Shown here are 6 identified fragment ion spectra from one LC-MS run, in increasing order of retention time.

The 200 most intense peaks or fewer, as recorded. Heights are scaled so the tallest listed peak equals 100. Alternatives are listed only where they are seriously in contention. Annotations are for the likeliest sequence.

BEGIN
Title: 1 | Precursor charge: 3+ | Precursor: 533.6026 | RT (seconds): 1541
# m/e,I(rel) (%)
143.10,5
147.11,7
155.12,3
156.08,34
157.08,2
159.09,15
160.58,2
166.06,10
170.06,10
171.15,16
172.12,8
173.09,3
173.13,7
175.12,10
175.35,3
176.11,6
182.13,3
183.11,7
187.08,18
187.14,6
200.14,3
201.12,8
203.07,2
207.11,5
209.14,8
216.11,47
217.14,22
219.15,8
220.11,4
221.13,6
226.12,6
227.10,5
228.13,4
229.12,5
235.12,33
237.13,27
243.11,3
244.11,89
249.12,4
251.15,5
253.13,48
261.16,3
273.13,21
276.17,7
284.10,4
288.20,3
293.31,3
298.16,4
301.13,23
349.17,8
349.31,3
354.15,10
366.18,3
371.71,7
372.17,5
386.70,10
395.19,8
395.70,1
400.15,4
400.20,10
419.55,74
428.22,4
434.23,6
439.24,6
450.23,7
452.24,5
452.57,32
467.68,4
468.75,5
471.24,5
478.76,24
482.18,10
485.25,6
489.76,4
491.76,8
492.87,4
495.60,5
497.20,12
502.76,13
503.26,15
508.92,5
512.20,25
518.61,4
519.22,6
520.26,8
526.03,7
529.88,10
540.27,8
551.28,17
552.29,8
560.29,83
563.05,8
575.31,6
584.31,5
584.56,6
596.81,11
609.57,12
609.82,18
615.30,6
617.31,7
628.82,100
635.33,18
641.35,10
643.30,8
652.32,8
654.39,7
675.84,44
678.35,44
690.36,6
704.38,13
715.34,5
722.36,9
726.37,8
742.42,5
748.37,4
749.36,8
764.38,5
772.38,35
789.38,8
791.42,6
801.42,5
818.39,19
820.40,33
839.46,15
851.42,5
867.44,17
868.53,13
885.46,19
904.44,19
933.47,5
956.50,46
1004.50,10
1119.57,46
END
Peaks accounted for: y1 +H = 156.08, y2 +P = 253.13, y5 +RPE = 635.33, y6 +H = 772.38, y6²⁺ = 386.70, y7 +I = 885.46, y8 +A = 956.50, y8²⁺ = 478.76, y9 +Y = 1119.57, y9²⁺ = 560.29, y10²⁺ +H = 628.82, y10³⁺ = 419.55, y11²⁺ +V = 678.35, y11³⁺ = 452.57, b2 +GW = 244.11, b5 +VHY = 643.30, b12²⁺ = 722.36, y2-H2O = 235.12, y5-H2O = 617.31, y7-H2O²⁺ = 434.23, y9-H2O²⁺ = 551.28, a2 = 216.11, a5 = 615.30, VH-CO internal = 209.14, PE internal = 227.10, VH internal = 237.13, IH internal = 251.15, HY-CO internal = 273.13, HY internal = 301.13, HYA internal = 372.17, VHY internal = 400.20, VHYA internal = 471.24, HYAI internal = 485.25, HRPE internal = 520.26, W immonium = 159.09, y1+i = 157.08
Plausible peptides:
1. GWVHYAIHRPEPH	0.99
Modifications: none
Monoisotopic mass: 1597.7902 Da
Error: -2.7 ppm
Explained intensity: 55%
Source protein: Cyclin-dependent kinases regulatory subunit 2 (CKS2, Q9SJJ5)

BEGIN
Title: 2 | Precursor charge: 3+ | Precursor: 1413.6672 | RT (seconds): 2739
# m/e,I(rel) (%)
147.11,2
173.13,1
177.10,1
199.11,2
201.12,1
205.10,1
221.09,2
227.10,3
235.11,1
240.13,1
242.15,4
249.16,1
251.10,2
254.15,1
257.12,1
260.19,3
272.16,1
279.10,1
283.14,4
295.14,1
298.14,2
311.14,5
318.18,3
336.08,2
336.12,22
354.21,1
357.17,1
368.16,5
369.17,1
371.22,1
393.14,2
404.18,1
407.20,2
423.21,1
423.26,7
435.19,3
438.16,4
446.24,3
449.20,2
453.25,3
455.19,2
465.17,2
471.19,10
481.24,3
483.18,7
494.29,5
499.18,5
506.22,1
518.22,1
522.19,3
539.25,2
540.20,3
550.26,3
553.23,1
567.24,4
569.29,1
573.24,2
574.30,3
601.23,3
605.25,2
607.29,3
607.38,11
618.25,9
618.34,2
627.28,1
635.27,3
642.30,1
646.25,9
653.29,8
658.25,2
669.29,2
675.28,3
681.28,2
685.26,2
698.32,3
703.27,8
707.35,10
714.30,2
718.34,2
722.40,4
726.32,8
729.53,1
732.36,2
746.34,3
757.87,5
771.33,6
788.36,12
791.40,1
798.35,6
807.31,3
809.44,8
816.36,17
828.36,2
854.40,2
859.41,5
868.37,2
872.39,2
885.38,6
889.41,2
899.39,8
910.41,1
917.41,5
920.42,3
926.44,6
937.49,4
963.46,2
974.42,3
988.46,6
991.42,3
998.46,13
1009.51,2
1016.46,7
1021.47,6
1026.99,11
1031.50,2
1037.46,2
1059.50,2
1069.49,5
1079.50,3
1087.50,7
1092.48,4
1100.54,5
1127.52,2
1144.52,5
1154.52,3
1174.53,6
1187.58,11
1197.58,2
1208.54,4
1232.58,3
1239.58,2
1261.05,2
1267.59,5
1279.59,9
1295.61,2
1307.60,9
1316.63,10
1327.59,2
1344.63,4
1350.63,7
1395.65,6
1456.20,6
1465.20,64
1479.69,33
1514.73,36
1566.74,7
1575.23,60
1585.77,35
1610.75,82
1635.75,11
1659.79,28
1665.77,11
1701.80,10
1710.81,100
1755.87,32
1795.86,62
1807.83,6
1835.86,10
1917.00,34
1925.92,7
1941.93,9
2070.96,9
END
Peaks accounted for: y1 +K = 147.11, y2 +L = 260.19, y3 +Y = 423.26, y4 +A = 494.29, y5 +L = 607.38, y6 +D = 722.40, y7 +S = 809.44, y8 +Q = 937.49, y9 +Y = 1100.54, y10 +S = 1187.58, y11 +E = 1316.63, y12²⁺ +P = 707.35, y13 +T = 1514.73, y13²⁺ = 757.87, y14 +A = 1585.77, y16 +GL = 1755.87, y18 +AD = 1941.93, y19 +E = 2070.96, y27²⁺ = 1465.20, y29²⁺ +GY = 1575.23, y30²⁺ +A = 1610.75, y32²⁺ +TV = 1710.81, y34²⁺ +GI = 1795.86, b2 +YG = 221.09, b3 +D = 336.12, b4 +Y = 499.18, b5 +F = 646.25, b6 +G = 703.27, b7 +I = 816.36, b8 +T = 917.41, b9 +V = 1016.46, b10 +A = 1087.50, b11 +G = 1144.52, b12 +Y = 1307.60, y12-H2O = 1395.65, y19-H2O²⁺ = 1026.99, y23-NH3²⁺ = 1239.58, y27-H2O²⁺ = 1456.20, y29-NH3²⁺ = 1566.74, y32-H2O²⁺ = 1701.80, b6-H2O = 685.26, b7-H2O = 798.35, b8-H2O = 899.39, b9-H2O = 998.46, b10-H2O = 1069.49, b22-H2O²⁺ = 1174.53, a4 = 471.19, a5 = 618.25, a6 = 675.28, a7 = 788.36, a8 = 889.41, a10 = 1059.50, a12 = 1279.59, TV-CO internal = 173.13, FG-CO internal = 177.10, TP internal = 199.11, TV internal = 201.12, FG internal = 205.10, PE internal = 227.10, GLA internal = 242.15, SY internal = 251.10, GIT-H2O internal = 254.15, GIT internal = 272.16, DY internal = 279.10, YF-CO internal = 283.14, PEA internal = 298.14, YF internal = 311.14, FGI internal = 318.18, ADGL internal = 357.17, YFG internal = 368.16, GITV internal = 371.22, PEAH internal = 435.19, YFGI internal = 481.24, GDYF internal = 483.18
Plausible peptides:
1. YGDYFGITVAGYPEAHPDVIEADGLATPESYQSDLAYLK at M+3	0.99
Modifications: none
Monoisotopic mass: 4234.9899 Da
Explained intensity: 71%
Source protein: Methylenetetrahydrofolate reductase (NADH) 1 (MTHFR1, Q9SE60)

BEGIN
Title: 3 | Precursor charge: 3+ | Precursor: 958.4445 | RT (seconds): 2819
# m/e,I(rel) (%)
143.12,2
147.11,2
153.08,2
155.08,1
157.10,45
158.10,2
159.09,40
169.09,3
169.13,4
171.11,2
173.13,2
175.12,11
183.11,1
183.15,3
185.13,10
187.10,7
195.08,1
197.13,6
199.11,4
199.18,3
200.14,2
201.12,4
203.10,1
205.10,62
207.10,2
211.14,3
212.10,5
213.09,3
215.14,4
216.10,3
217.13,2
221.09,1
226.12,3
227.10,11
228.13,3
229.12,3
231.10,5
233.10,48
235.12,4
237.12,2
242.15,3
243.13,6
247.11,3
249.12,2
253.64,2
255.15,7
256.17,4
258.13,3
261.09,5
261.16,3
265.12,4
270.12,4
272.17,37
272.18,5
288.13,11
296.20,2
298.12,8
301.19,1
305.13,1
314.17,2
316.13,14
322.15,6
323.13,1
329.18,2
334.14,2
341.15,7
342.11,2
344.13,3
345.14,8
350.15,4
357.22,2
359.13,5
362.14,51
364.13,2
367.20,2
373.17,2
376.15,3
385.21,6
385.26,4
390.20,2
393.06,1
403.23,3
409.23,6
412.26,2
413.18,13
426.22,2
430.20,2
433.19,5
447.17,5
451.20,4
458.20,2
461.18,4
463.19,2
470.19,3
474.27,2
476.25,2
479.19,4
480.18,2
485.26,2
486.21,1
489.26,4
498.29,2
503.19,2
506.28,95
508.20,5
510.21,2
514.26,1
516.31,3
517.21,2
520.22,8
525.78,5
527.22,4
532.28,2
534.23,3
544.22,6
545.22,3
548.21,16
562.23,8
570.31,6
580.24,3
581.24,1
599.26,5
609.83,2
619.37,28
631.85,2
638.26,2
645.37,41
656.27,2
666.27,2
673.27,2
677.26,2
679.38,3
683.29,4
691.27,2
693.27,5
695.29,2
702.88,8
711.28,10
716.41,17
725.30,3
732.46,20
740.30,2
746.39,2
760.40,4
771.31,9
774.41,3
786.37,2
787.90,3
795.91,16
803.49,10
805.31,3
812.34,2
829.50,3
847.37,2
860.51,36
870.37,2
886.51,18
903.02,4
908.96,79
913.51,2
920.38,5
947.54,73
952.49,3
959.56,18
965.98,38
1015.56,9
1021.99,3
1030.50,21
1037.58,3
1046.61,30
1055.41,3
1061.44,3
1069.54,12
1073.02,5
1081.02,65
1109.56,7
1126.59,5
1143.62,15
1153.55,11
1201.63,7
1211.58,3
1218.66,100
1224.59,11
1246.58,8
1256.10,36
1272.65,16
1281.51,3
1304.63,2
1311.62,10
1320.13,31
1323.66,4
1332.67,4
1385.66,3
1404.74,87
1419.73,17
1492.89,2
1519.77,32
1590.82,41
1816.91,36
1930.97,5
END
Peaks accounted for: y1 +R = 175.12, y2 +P = 272.17, y3 +H = 409.23, y4 +P = 506.28, y4²⁺ = 253.64, y5 +L = 619.37, y6 +L = 732.46, y7 +A = 803.49, y8 +G = 860.51, y9 +S = 947.54, y9²⁺ = 474.27, y10 +V = 1046.61, y12 +GD = 1218.66, y12²⁺ = 609.83, y13 +W = 1404.74, y13²⁺ = 702.88, y14 +W = 1590.82, y14²⁺ = 795.91, y16 +PE = 1816.91, y16²⁺ = 908.96, y17²⁺ +N = 965.98, y18²⁺ +E = 1030.50, y19²⁺ +T = 1081.02, y22²⁺ +EWY = 1320.13, b2 +TM = 233.10, b3 +E = 362.14, b4 +W = 548.21, b5 +Y = 711.28, b8 +TEN = 1055.41, b10 +PE = 1281.51, y2-NH3 = 255.15, y4-NH3 = 489.26, y11-H2O = 1143.62, y12-NH3 = 1201.63, y18-NH3²⁺ = 1021.99, y20-H2O²⁺ = 1153.55, b3-H2O = 344.13, b5-H2O = 693.27, a2 = 205.10, a3 = 334.14, a4 = 520.22, a5 = 683.29, LP-CO internal = 183.15, PE-CO internal = 199.11, TE-CO internal = 203.10, LP internal = 211.14, NP internal = 212.10, TE-H2O internal = 213.09, SGA internal = 216.10, PE internal = 227.10, TE internal = 231.10, PH internal = 235.12, YT-CO internal = 237.12, GAL internal = 242.15, YT-H2O internal = 247.11, ME internal = 261.09, YT internal = 265.12, EW-CO internal = 288.13, EW-H2O internal = 298.12, EW internal = 316.13, WY-CO internal = 322.15, ENP-H2O internal = 323.13, SGAL internal = 329.18, ENP internal = 341.15, WY internal = 350.15, WGD internal = 359.13, WW internal = 373.17, PEW internal = 413.18, WYT-H2O internal = 433.19, MEW internal = 447.17, WYT internal = 451.20, WGDV internal = 458.20, EWY-H2O internal = 461.18, EWY internal = 479.19, YTEN internal = 508.20, NPEW internal = 527.22, EWYT internal = 580.24, PEWW internal = 599.26, PEWWGD internal = 771.31, W immonium = 159.09, EWYT internal+i = 581.24
Plausible peptides:
1. TMEWYTENPEWWGDVSGALLPHPR at M+2	0.99
Modifications: none
Monoisotopic mass: 2870.3122 Da
Explained intensity: 69%

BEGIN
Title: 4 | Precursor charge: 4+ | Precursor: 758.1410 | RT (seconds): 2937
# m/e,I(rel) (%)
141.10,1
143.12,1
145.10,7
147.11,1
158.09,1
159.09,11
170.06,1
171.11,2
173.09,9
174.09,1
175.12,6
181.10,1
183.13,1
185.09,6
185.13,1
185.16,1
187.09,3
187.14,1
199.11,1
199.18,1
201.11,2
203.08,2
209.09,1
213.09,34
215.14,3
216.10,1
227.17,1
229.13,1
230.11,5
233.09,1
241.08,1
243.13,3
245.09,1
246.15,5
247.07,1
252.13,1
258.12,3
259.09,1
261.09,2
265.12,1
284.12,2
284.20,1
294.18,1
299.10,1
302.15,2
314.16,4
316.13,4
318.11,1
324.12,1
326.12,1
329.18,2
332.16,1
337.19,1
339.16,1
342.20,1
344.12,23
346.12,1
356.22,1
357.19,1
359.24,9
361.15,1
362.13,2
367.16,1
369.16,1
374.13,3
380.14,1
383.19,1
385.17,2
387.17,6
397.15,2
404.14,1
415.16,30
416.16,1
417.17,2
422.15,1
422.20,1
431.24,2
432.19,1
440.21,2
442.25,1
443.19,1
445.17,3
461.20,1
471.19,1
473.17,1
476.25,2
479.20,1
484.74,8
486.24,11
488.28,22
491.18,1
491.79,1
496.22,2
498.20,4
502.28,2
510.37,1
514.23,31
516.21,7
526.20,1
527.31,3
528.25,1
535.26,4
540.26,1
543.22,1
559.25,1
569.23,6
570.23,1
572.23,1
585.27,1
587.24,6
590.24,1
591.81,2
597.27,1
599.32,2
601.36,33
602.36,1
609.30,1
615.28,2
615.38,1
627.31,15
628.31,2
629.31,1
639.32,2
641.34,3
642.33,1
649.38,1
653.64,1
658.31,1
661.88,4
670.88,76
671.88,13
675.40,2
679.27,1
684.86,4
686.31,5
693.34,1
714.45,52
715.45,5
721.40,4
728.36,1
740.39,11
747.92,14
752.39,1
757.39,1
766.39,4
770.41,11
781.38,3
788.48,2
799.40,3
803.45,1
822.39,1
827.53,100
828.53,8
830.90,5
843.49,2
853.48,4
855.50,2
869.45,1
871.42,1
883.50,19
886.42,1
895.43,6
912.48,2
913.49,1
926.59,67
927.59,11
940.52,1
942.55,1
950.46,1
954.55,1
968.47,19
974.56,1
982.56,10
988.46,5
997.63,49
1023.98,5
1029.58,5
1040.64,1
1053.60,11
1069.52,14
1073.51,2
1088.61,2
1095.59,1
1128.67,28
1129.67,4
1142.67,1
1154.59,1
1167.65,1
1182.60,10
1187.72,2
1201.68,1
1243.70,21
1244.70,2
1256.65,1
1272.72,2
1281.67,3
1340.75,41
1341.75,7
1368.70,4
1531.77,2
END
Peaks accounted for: y1 +K = 147.11, y2 +F = 294.18, y3 +H = 431.24, y7 = 871.42, y8 +P = 968.47, y8²⁺ = 484.74, y9 +T = 1069.52, y9²⁺ = 535.26, y10 +I = 1182.60, y10²⁺ = 591.81, y11 +V = 1281.67, y11²⁺ = 641.34, y12 +S = 1368.70, y13 +Y = 1531.77, y13²⁺ = 766.39, y14²⁺ +E = 830.90, y15²⁺ +E = 895.43, y16²⁺ +W = 988.46, y17²⁺ +A = 1023.98, y18²⁺ +V = 1073.51, b5 = 527.31, b7 +WG = 770.41, b8 +I = 883.50, b8²⁺ = 442.25, b9 +V = 982.56, b9²⁺ = 491.79, b10 +A = 1053.60, y8-H2O = 950.46, y15-H2O²⁺ = 886.42, b3-NH3 = 284.12, b4-NH3²⁺ = 199.11, a8 = 855.50, W immonium = 159.09
Plausible peptides:
1. KGDLLWGIVAWEEYSVITPMTHAHFK at M+1	0.99
Modifications: none
Monoisotopic mass: 3027.5317 Da
Explained intensity: 15%

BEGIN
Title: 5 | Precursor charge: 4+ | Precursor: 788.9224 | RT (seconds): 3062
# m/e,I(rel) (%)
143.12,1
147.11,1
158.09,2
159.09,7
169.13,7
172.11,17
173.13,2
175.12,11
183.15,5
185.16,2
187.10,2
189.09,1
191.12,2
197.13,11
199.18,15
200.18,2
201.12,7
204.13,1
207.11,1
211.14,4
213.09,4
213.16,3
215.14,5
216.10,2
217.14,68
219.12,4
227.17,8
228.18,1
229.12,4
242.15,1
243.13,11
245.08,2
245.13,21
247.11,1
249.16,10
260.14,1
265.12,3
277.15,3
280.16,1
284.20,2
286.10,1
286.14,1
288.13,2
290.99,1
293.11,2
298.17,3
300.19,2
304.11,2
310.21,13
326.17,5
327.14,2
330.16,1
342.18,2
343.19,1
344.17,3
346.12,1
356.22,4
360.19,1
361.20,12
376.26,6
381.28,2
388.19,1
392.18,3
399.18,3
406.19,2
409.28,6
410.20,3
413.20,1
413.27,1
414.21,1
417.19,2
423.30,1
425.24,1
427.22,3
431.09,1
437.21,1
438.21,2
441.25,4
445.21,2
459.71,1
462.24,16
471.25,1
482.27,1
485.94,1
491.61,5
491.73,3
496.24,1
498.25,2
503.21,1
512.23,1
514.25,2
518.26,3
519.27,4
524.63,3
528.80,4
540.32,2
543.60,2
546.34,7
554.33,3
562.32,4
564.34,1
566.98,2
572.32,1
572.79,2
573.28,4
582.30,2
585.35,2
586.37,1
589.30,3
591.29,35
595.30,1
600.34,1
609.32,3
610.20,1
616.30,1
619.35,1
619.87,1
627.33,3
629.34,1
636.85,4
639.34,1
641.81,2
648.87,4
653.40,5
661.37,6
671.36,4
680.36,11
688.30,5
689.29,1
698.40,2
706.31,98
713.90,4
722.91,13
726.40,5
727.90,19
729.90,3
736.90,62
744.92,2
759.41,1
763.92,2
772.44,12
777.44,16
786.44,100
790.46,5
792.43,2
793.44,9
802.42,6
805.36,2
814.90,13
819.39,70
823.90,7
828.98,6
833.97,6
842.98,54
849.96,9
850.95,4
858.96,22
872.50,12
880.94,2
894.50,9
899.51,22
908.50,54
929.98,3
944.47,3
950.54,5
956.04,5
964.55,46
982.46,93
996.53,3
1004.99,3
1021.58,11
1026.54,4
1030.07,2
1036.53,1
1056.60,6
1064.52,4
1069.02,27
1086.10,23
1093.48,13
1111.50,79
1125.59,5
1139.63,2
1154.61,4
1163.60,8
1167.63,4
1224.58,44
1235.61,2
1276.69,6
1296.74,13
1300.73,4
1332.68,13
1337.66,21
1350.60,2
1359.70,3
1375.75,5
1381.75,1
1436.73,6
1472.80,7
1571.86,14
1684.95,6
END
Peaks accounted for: y1 +R = 175.12, y2 +W = 361.20, y3 +T = 462.24, y4 +E = 591.29, y5 +D = 706.31, y6 +I = 819.39, y6²⁺ = 410.20, y7 +Y = 982.46, y7²⁺ = 491.73, y8 +E = 1111.50, y9 +L = 1224.58, y10 +I = 1337.66, y11 +V = 1436.73, b2 +MI = 245.13, b3 +P = 342.18, b4 +V = 441.25, b5 +L = 554.33, b6 +V = 653.40, b12 = 1300.73, b15²⁺ +SES = 802.42, b16²⁺ +L = 858.96, b17²⁺ +V = 908.50, b19²⁺ +IL = 1021.58, b20²⁺ +E = 1086.10, b21²⁺ +Y = 1167.63, y1-NH3 = 158.09, y2-NH3 = 344.17, y3-NH3 = 445.21, y5-H2O = 688.30, y5-NH3 = 689.29, y8-H2O = 1093.48, b7-H2O = 772.44, b16-H2O²⁺ = 849.96, b18-H2O²⁺ = 956.04, a2 = 217.14, PV-CO internal = 169.13, IS-CO internal = 173.13, IP-CO internal = 183.15, VL-CO internal = 185.16, PV internal = 197.13, IS internal = 201.12, IP internal = 211.14, VL internal = 213.16, LE-CO internal = 215.14, IL internal = 227.17, ID internal = 229.12, LE internal = 243.13, DE internal = 245.08, YI-CO internal = 249.16, TW-CO internal = 260.14, EY-CO internal = 265.12, YI internal = 277.15, PIS-H2O internal = 280.16, SES-H2O internal = 286.10, TW internal = 288.13, EY internal = 293.11, PIS internal = 298.17, SLV internal = 300.19, SES internal = 304.11, IPV internal = 310.21, ISE internal = 330.16, DET internal = 346.12, ILE internal = 356.22, YID internal = 392.18, LEY internal = 406.19, PVLV internal = 409.28, ISES internal = 417.19, PISE internal = 427.22, HN[Deamidated]GK internal = 438.21, PISES internal = 514.25, ILEY internal = 519.27, PVLVH internal = 546.34, PISESL internal = 627.33, PVLVHN[Deamidated] internal = 661.37, W immonium = 159.09, IL internal+i = 228.18
Plausible peptides:
1. MIPVLVHN[Deamidated]GKPISESLVILEYIDETWR	0.90
Modifications: deamidation on N8
Monoisotopic mass: 3151.6628 Da
Error: -0.7 ppm
Explained intensity: 55%

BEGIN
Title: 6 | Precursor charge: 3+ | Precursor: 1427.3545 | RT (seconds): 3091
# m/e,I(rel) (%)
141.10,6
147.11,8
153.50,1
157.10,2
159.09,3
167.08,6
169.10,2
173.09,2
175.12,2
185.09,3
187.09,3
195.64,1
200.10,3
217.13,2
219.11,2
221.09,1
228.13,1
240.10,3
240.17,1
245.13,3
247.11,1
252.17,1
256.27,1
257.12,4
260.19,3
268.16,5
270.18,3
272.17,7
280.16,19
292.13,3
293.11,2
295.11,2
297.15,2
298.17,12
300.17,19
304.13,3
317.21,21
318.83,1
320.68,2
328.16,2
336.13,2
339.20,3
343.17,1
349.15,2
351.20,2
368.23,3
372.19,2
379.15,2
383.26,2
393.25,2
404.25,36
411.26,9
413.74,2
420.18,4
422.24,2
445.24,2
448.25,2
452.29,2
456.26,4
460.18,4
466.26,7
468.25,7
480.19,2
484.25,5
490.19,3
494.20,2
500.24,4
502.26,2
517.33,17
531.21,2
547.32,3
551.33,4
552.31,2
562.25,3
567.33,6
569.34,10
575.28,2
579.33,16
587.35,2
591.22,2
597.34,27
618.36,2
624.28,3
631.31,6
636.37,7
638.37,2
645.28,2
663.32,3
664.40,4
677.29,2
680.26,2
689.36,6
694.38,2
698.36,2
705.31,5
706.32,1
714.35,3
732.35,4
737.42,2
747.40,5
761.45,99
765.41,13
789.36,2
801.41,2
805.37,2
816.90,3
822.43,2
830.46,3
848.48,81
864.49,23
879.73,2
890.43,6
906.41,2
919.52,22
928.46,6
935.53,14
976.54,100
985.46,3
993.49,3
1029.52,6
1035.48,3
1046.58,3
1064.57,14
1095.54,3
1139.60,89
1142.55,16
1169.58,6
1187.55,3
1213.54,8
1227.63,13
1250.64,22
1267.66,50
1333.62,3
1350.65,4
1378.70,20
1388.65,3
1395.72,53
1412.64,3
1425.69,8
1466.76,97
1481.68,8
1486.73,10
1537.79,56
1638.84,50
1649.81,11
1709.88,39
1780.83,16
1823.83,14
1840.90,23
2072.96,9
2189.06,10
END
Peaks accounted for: y1 +K = 147.11, y2 +L = 260.19, y3 +G = 317.21, y4 +S = 404.25, y5 +L = 517.33, y6 +F = 664.40, y7 +P = 761.45, y8 +S = 848.48, y9 +A = 919.52, y10 +G = 976.54, y11 +Y = 1139.60, y12 +Q = 1267.66, y13 +Q = 1395.72, y13²⁺ = 698.36, y14 +A = 1466.76, y15 +A = 1537.79, y16 +T = 1638.84, y17 +A = 1709.88, y18 +M = 1840.90, y22 = 2189.06, y39³⁺ = 1388.65, b2 +LW = 300.17, b4 +PS = 484.25, b5 +L = 597.34, b8 +PAV = 864.49, b9 +A = 935.53, b10 +E = 1064.57, b11 +Y = 1227.63, b15 = 1649.81, y12-NH3 = 1250.64, y13-NH3 = 1378.70, y13-H2O²⁺ = 689.36, b5-H2O = 579.33, a2 = 272.17, a4 = 456.26, a5 = 569.34, PA-CO internal = 141.10, PS-CO internal = 157.10, PS-H2O internal = 167.08, PA internal = 169.10, AT internal = 173.09, PS internal = 185.09, AQ internal = 200.10, PF-CO internal = 217.13, YG internal = 221.09, PF internal = 245.13, QQ internal = 257.12, PAV internal = 268.16, PSL-H2O internal = 280.16, QY internal = 292.13, EY internal = 293.11, PSL internal = 298.17, MAT internal = 304.13, AQQ internal = 328.16, GFM internal = 336.13, PAVA internal = 339.20, QYG internal = 349.15, TAAQ internal = 372.19, QQY internal = 420.18, SPFL internal = 445.24, PAVAE internal = 468.25, PFLSG internal = 502.26, PAVAEY internal = 631.31, W immonium = 159.09
Plausible peptides:
1. LWPSLPAVAEYTGTYM[Oxidation]YEGSGFMATAAQQYGASPFLSGLK at M+3	0.95
Modifications: oxidation on M16
Monoisotopic mass: 4276.0173 Da
Explained intensity: 79%

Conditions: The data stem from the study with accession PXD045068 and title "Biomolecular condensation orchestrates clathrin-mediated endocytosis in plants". Species: Arabidopsis thaliana. PSB-D Arabidopsis cell suspension cultures expressing AtEH1-linker-TurboID; biotinylated proteins streptavidin-enriched and digested; LC-MS/MS on Q Exactive; Mascot search; enrichment scored against unrelated-bait TurboID datasets. Sample details: strain: PSB-D; material: cell suspension culture. Cleaved with trypsin. The mass spectrometer used for acquisition was Q Exactive.